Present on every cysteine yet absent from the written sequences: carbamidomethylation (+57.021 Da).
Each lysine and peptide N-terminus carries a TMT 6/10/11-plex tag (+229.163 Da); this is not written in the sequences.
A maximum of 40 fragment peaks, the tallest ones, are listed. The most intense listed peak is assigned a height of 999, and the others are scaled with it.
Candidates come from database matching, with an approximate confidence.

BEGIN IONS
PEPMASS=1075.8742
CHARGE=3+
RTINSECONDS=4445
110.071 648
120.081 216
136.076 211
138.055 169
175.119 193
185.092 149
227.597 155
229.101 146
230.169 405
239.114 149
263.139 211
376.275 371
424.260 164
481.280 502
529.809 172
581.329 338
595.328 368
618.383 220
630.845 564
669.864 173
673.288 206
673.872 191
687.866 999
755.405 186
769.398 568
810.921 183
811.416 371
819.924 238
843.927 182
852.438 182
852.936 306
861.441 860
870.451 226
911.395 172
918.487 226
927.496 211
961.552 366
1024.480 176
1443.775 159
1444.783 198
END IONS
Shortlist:
* MKENPMANYTTIPTEVMDHTISPF, probability 90%
Modified residues: only the fixed ones | Chemical formula: C137[13C]8H227N31[15N]2O43S3 | Monoisotopic mass: 3224.5962 Da | Precursor error: +1.4 ppm | Matched intensity: 69% | Bonds covered: 10 of 23 | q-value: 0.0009 | From protein: Sulfotransferase (Sult1a1, E9QNL5) | Position in protein: 235-258 | Species: Mus musculus | Measured neutral mass: 3224.601 Da
Peak identities: 687.866 is b8^2 | 861.441 is b11-18^2 | 110.071 is Imm-H | 769.398 is b9^2 | 630.845 is b7^2 | 481.280 is b4^2 | 230.169 is whole tag | 811.416 is b10-17^2 | 595.328 is b6^2 | 961.552 is b4 | 819.924 is b10^2 | 918.487 is b12-17^2 | 870.451 is b11^2 | 120.081 is Imm-F | 136.076 is Imm-Y | 263.139 is y2 | 673.288 is internal-PTEVMD | 810.921 is b10-18^2 | 529.809 is b5^2 | 424.260 is b3^2 | 185.092 is internal-SP | 239.114 is internal-HT | 229.101 is internal-PM

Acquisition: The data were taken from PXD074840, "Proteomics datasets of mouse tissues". Species sampled: Mus musculus. Conditions of this sample: strain: C57BL/6N; sex: male and female mixed in TMT set. The peptides come from proteins digested with trypsin. How were the spectra acquired? On Orbitrap Exploris 240, using HCD.